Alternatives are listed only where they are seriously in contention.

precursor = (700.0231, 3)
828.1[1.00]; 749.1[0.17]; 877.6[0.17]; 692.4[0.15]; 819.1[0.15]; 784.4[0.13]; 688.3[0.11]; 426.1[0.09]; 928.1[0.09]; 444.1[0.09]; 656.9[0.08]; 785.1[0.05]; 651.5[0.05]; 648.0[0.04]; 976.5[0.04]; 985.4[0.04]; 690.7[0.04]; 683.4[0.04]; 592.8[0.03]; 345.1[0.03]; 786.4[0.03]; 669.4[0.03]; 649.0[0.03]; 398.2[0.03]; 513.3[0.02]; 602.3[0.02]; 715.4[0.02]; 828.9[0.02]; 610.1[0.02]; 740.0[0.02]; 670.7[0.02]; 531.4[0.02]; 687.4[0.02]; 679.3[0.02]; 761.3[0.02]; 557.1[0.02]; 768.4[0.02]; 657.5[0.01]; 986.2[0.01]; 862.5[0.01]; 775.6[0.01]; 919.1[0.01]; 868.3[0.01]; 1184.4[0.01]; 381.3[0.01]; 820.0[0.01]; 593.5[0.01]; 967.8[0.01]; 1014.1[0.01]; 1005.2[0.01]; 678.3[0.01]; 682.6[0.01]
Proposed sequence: AGDTVSAIAQAHNTSVS[Formyl]AIEK (45%) / AGDTVSAIAQAHNTS[Formyl]VSAIEK (40%)
Too few site-determining ions to place the modification firmly.
Labelled peaks under the best match:
828.1[1.00] <y16++>; 749.1[0.17] <y14++>; 877.6[0.17] <y17++>; 692.4[0.15] <y13++>; 819.1[0.15] <y16-H2O++>; 784.4[0.13] <y15++>; 688.3[0.11] <n/a>; 426.1[0.09] <b5-H2O>; 928.1[0.09] <y18++>; 444.1[0.09] <b5>; 656.9[0.08] <y12++>; 785.1[0.05] <n/a>; 651.5[0.05] <n/a>; 648.0[0.04] <y12-H2O++>; 976.5[0.04] <n/a>; 985.4[0.04] <n/a>; 690.7[0.04] <n/a>; 683.4[0.04] <y13-H2O++>; 592.8[0.03] <y11++>; 345.1[0.03] <b4>; 786.4[0.03] <b9>; 669.4[0.03] <b14++>; 649.0[0.03] <n/a>; 398.2[0.03] <n/a>; 513.3[0.02] <b6-H2O>; 602.3[0.02] <b7>; 715.4[0.02] <b8>; 828.9[0.02] <n/a>; 610.1[0.02] <n/a>; 740.0[0.02] <n/a>; 670.7[0.02] <n/a>; 531.4[0.02] <n/a>; 687.4[0.02] <n/a>; 679.3[0.02] <n/a>; 761.3[0.02] <n/a>; 557.1[0.02] <n/a>; 768.4[0.02] <n/a>; 657.5[0.01] <n/a>; 986.2[0.01] <n/a>; 862.5[0.01] <n/a>; 775.6[0.01] <n/a>; 919.1[0.01] <n/a>; 868.3[0.01] <n/a>; 1184.4[0.01] <n/a>; 381.3[0.01] <n/a>; 820.0[0.01] <n/a>; 593.5[0.01] <n/a>; 967.8[0.01] <n/a>; 1014.1[0.01] <n/a>; 1005.2[0.01] <n/a>; 678.3[0.01] <n/a>; 682.6[0.01] <n/a>

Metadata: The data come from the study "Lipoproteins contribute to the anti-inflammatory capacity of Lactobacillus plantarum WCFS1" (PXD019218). Sample organism: Lactiplantibacillus plantarum WCFS1. Sample conditions: strain: WCFS1; material: culture supernatant proteins; medium: chemically defined medium; extract: TCA precipitation, SDS-PAGE gel slices; genotype: lgt deletion mutant; fraction: gel slice 5. The proteins had been digested by trypsin. Measured on LTQ Orbitrap (CID). The fragment scans are low resolution (about ±0.5 m/z).